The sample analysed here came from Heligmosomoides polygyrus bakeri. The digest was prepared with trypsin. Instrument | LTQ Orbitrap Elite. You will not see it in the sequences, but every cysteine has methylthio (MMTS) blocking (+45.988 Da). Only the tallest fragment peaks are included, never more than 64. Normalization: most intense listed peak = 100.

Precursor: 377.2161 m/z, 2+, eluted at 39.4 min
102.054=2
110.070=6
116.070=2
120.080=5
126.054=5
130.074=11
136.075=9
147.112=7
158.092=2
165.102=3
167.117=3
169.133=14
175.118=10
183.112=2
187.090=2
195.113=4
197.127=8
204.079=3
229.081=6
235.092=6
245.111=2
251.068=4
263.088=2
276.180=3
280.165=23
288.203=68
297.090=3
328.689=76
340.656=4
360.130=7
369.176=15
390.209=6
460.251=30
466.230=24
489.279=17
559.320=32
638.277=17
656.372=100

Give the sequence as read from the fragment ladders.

The precursor at m/z 377.2161, charge 2+, has a neutral mass of 752.418 Da.

From a start of water plus a proton (19.018), the y ions read from the C-terminal end:
y1 175.118: +156.100 = R
y2 288.203: +113.085 = L/I
y4 460.251: +172.048 = perhaps D + G (order unknown)
y5 559.320: +99.069 = V
y6 656.372: +97.052 = P
From the end of the y ladder to the whole peptide (MH+): 97.05 = P

Here is the b series, read from the N-terminus and starting from a proton (1.007):
b2 195.113: +194.106 = maybe P + P
b ion 466.230: +271.117 = perhaps D + R (order unknown)
MH+ - H2O - last b ion: 269.18 = perhaps L/I + R (order unknown)

These singly charged ions give only part of the sequence: PPV[172.048]LR. Mass does not tell L from I, so L stands for either.

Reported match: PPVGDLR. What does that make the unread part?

172.048: GD, 172.048 by calculation
Whole peptide: calculated 752.418 Da, measured 752.418.

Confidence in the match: confident, 98%
Fragment annotation:
y1-NH3	158.092
a2	167.117
int PV-CO	169.133
y1	175.118
b2	195.113
int PV	197.127
y5²⁺	280.165
y2	288.203
y6²⁺	328.689
int PVGD	369.176
y4	460.251
b5	466.230
y5	559.320
y6	656.372